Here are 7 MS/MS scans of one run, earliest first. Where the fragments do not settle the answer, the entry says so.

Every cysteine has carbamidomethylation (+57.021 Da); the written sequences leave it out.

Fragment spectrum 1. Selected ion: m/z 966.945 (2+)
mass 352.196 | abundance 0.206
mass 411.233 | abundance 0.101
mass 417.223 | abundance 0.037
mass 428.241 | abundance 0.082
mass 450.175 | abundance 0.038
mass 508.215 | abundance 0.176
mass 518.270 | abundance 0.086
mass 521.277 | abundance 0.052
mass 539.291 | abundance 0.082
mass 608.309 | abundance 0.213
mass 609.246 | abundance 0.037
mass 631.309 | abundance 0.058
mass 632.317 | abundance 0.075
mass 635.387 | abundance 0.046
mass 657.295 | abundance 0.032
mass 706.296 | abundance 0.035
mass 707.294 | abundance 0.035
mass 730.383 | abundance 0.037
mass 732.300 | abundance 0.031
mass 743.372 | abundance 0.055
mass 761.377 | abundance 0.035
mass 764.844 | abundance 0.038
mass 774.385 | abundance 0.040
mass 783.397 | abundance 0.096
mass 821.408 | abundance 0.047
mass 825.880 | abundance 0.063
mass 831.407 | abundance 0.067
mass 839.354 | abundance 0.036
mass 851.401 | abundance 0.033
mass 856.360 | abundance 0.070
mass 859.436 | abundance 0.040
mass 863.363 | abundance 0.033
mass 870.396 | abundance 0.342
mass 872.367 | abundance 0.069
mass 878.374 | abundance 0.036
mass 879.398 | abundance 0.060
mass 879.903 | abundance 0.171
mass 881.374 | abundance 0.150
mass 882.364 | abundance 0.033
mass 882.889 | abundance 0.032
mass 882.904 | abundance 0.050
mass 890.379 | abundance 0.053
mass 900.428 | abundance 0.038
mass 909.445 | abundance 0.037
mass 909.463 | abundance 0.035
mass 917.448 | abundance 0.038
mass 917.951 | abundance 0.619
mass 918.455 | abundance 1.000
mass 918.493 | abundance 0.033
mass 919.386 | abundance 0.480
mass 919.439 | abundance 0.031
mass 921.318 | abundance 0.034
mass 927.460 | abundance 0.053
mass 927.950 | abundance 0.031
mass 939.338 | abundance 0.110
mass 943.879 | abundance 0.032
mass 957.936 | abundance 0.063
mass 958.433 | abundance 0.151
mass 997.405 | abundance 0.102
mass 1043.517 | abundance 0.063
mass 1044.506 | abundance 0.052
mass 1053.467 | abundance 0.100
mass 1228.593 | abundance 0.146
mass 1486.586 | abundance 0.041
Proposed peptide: PANKQS(+79.97)PSPSEVSQSPGR, confident, 98%
Mods: phosphorylation on S6
Monoisotopic mass: 1931.8738 Da
Backbone bonds with an ion: 10 of 17
Organism: Homo sapiens
Precursor neutral mass: 1931.875 Da
Stretches of unproven order: P1-A2, P7-S8, P9-S10, S13-G17
Peak annotations:
411.233: b4
521.277: b5-H2O
539.291: b5
608.309: b6-H3PO4
631.309: y6
706.296: b6
730.383: y7
825.880: y15++
859.436: y8
872.367: b8-H2O
879.903: b17++
882.904: y16++
890.379: b8
917.951: p-H3PO4++
918.455: p-H3PO4++ isotope
957.936: p-H2O++
958.433: p-NH3++
1043.517: y10

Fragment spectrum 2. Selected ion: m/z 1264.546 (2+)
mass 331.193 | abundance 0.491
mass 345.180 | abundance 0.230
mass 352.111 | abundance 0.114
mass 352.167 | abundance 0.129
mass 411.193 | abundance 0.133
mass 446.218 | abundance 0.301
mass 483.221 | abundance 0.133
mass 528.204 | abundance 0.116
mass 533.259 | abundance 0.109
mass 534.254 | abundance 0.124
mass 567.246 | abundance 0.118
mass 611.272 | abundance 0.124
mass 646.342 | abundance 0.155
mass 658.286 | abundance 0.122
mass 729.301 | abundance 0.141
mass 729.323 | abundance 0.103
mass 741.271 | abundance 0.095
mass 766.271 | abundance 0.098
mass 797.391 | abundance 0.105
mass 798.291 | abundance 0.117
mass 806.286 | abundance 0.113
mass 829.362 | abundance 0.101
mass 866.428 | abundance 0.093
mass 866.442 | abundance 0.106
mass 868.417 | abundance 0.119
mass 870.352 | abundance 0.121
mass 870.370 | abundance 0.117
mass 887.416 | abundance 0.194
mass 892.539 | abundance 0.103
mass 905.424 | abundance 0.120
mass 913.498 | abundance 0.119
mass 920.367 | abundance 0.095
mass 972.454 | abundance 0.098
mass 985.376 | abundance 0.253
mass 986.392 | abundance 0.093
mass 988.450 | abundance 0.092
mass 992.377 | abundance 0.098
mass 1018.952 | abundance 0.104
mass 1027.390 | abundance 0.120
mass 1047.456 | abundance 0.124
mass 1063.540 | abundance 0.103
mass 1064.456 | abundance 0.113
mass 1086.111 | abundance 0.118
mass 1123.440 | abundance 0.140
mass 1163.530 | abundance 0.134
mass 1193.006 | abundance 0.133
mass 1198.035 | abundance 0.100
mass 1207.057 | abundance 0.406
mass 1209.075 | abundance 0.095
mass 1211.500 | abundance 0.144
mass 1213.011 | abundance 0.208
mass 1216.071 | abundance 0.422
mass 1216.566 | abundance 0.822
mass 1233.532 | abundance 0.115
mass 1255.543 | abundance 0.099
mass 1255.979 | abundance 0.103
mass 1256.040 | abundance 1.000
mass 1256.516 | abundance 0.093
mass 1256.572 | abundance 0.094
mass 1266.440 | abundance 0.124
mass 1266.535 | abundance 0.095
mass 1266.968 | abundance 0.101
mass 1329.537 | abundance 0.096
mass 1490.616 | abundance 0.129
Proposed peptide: QQEKPEGAETTAATTN(+0.98)GS(+79.97)LSDPSK, leaning, 70% or none of these, doubtful, 30%
Precursor neutral mass: 2527.077 Da
Peak annotations:
331.193: y3
446.218: y4
533.259: y5
646.342: y6
797.391: b7
868.417: b8
870.352: y8
887.416: y9-H3PO4
985.376: y9
988.450: y10-H3PO4
1255.543: p-H2O++
1256.040: p-NH3++
1329.537: y13

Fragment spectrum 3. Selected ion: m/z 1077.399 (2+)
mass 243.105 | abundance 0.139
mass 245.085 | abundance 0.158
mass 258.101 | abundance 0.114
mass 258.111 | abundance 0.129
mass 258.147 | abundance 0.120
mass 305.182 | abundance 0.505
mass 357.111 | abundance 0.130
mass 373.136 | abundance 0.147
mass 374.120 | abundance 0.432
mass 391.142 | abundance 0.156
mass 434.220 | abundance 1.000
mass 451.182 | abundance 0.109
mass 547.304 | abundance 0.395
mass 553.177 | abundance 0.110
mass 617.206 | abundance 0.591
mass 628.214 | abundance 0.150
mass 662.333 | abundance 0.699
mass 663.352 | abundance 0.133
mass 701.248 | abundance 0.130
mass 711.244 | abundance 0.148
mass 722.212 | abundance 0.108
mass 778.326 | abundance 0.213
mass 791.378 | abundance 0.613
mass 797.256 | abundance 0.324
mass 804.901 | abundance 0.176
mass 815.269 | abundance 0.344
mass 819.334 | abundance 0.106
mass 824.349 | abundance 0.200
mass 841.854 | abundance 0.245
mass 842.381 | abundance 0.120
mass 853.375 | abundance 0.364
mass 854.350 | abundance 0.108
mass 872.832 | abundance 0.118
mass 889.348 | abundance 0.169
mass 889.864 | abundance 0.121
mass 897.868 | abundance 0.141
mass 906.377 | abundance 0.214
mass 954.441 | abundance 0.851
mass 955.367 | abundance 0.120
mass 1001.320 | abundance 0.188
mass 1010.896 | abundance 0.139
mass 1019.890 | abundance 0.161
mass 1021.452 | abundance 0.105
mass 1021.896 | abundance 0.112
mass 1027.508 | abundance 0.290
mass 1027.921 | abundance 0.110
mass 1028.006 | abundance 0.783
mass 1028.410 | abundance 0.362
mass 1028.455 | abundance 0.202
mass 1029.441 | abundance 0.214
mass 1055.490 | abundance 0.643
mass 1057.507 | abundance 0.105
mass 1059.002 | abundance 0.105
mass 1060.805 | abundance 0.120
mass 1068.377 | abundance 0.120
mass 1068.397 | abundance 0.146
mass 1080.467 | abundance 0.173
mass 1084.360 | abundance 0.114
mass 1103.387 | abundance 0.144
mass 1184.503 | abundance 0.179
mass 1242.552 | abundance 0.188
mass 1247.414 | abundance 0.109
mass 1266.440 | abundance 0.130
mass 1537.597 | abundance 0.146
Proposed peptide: DEEQDS(+79.97)EGETYEDIEASK, confident, 99%
Mods: phosphorylation on S6
Monoisotopic mass: 2152.7845 Da
Backbone bonds with an ion: 11 of 17
Organism: Homo sapiens
Precursor neutral mass: 2152.783 Da
Stretches of unproven order: Q4-D5, S6-E9, A16-K18
Peak annotations:
258.111: int EQ
305.182: y3
373.136: int EQD
374.120: b3
434.220: y4
451.182: int GETY
547.304: y5
617.206: b5
662.333: y6
791.378: y7
815.269: b7-H3PO4
841.854: y15-H3PO4++
906.377: y16-H3PO4++
954.441: y8
955.367: y16++
1019.890: y17++
1028.410: p-H3PO4++
1055.490: y9
1068.397: p-H2O++
1537.597: y13

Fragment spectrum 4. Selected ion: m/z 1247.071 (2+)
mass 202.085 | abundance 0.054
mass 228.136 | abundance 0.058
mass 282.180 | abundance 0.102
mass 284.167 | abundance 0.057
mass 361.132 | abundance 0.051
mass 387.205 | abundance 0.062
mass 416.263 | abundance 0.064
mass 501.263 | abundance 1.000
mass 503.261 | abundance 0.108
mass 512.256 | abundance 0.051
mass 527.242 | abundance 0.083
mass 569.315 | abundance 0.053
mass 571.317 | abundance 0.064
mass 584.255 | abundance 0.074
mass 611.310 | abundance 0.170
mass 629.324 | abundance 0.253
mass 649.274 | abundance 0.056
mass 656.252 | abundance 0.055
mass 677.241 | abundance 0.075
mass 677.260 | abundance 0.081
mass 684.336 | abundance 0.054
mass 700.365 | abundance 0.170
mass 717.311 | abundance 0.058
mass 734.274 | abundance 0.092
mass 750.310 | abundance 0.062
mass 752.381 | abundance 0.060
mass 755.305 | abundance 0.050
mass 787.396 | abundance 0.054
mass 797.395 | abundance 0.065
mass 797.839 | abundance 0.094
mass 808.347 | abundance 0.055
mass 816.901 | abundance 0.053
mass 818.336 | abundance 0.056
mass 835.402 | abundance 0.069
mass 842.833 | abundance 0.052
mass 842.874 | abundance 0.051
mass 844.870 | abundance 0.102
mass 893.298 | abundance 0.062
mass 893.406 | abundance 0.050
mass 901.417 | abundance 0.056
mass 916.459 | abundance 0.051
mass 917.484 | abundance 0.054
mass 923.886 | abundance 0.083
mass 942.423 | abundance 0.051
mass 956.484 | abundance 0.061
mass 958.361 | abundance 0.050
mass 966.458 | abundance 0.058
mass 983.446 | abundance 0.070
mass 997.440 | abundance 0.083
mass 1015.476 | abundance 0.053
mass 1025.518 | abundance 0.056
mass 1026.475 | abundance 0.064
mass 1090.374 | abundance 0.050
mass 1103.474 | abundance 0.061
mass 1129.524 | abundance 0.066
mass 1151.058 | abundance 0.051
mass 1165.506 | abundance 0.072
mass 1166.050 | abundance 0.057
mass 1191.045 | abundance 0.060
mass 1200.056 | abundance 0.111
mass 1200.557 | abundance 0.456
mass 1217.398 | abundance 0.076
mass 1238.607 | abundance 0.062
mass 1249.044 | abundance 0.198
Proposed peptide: EPVEETTKS(+79.97)PSDVNISAQPALSN, tentative, 45% or EPVEETTKSPS(+79.97)DVNISAQPALSN, doubtful, 10% or none of these, tentative, 45%
The peaks do not settle the modification site.
Precursor neutral mass: 2492.127 Da
Peak annotations, taking the likeliest candidate:
202.085: y2-H2O
282.180: int PAL
501.263: y5
584.255: b5
611.310: y6-H2O
629.324: y6
700.365: y7
787.396: y8
844.870: b15-H2O++

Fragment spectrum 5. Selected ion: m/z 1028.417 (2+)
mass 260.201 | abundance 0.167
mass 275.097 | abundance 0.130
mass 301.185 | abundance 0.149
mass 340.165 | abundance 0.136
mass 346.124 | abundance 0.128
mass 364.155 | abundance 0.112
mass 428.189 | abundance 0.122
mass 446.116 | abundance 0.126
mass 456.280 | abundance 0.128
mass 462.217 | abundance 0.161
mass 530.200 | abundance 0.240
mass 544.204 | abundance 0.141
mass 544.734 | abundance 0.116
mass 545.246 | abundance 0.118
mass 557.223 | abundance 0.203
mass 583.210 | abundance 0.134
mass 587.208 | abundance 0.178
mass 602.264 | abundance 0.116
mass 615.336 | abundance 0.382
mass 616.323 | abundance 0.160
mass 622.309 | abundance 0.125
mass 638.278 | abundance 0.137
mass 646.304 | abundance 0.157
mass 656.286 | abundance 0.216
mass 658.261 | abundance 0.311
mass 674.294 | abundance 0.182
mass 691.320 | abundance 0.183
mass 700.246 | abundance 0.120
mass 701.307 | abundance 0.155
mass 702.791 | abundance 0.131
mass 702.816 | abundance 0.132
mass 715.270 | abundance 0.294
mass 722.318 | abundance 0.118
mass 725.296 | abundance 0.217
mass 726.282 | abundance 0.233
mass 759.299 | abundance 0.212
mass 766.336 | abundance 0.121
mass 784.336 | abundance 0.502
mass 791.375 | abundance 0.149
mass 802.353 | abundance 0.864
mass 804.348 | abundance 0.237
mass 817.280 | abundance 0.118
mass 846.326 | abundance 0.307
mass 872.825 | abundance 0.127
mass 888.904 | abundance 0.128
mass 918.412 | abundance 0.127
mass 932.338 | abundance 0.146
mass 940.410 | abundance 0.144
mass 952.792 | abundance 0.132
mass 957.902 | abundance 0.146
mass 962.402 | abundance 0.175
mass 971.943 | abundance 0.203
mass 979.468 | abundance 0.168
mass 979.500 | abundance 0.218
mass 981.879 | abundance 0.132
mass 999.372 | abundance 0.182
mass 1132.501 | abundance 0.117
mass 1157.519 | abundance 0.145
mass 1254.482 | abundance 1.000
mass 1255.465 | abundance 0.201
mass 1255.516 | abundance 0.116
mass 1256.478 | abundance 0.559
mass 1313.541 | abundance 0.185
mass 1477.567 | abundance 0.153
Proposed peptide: S(+79.97)AYQEYDSDSDVPEELK via the M+1 peak, doubtful, 10% or SAYQEYDS(+79.97)DSDVPEELK via the M+1 peak, doubtful, 10% or SAYQEYDSDS(+79.97)DVPEELK via the M+1 peak, doubtful, 5% or none of these, leaning, 75%
The peaks do not settle the modification site.
Precursor neutral mass: 2054.819 Da (M+1 peak)
Peak annotations, taking the likeliest candidate:
260.201: y2
615.336: y5

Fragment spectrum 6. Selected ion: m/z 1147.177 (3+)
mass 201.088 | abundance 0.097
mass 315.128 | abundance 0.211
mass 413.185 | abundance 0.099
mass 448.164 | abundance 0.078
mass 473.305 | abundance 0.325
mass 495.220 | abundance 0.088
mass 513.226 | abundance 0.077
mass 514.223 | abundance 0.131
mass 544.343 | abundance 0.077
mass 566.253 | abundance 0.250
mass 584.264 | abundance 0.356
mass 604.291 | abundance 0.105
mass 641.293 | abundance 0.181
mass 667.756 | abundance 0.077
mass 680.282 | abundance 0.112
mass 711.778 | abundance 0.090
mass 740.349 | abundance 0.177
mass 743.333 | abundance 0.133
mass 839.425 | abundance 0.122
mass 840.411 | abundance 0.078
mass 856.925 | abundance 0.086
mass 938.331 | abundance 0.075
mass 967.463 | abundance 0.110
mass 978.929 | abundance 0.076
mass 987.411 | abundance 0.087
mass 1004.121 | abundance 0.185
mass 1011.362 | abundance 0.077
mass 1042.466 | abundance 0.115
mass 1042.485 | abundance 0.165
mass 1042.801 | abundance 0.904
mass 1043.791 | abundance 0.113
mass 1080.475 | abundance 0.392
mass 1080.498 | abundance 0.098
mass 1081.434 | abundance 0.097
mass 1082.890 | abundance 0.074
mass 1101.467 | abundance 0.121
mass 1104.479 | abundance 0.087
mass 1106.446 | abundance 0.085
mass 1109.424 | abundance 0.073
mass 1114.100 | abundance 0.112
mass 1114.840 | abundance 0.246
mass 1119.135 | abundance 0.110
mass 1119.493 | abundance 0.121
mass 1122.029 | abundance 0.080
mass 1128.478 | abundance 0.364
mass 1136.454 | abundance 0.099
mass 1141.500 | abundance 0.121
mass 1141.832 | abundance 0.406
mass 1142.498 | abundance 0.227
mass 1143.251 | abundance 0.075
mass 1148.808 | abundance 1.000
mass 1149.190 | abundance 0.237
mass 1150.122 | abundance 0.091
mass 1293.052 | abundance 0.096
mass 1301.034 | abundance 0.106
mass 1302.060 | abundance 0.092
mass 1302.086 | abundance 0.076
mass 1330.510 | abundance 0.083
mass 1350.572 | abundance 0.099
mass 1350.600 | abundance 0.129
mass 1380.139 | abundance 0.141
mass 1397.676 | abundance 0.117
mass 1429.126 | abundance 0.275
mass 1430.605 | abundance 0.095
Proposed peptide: AENPTAGVVQEEEEDNLEY(+79.97)DSDGNPIAPTKK, tentative, 60% or AENPTAGVVQEEEEDNLEYDS(+79.97)DGNPIAPTKK, doubtful, 30%
The peaks do not settle the modification site.
Organism: Homo sapiens
Precursor neutral mass: 3438.509 Da
Peak annotations, taking the likeliest candidate:
201.088: b2
315.128: b3
473.305: y4
495.220: b5-H2O
513.226: b5
544.343: y5
566.253: b6-H2O
584.264: b6
641.293: b7
740.349: b8
743.333: y13++
839.425: b9
978.929: y17++
1042.466: y28+++
1080.475: y29+++
1141.500: p-NH3+++
1141.832: p-NH3+++ isotope
1301.034: y22++
1350.572: y23++

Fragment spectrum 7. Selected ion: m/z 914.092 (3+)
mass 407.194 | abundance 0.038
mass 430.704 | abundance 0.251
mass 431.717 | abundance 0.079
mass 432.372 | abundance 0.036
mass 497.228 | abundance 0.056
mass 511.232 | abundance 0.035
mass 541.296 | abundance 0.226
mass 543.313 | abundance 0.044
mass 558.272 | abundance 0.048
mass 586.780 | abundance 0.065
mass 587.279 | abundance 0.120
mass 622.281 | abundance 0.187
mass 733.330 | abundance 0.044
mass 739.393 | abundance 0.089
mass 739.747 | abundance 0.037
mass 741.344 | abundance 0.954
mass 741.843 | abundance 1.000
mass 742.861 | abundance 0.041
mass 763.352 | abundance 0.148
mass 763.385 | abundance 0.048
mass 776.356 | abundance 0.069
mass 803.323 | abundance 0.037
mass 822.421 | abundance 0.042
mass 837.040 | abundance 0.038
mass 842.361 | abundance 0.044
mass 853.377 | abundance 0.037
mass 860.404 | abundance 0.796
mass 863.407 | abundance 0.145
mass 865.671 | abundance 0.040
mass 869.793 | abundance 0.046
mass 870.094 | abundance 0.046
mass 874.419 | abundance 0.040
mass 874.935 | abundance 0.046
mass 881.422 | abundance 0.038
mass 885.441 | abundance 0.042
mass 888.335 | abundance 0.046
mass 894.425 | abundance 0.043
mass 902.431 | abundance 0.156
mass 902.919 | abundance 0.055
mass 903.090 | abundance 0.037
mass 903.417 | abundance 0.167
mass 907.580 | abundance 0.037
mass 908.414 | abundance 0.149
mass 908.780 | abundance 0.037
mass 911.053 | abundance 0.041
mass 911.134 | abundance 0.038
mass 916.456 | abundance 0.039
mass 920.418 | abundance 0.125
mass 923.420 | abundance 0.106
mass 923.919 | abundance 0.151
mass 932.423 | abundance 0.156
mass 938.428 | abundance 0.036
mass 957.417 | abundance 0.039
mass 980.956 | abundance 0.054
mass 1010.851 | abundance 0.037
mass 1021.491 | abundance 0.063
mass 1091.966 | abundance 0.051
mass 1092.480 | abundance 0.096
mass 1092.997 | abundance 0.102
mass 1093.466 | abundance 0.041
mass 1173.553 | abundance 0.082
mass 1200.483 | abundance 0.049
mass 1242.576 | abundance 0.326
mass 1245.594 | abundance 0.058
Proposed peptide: unknown
Precursor neutral mass: 2739.254 Da

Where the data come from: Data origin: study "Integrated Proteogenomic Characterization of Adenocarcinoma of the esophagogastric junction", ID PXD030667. The biological source of the sample is Homo sapiens. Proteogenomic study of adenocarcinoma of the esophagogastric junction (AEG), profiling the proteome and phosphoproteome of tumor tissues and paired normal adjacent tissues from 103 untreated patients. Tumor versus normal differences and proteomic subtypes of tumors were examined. The protein sample was treated with trypsin for digestion. Acquisition was done on autoflex.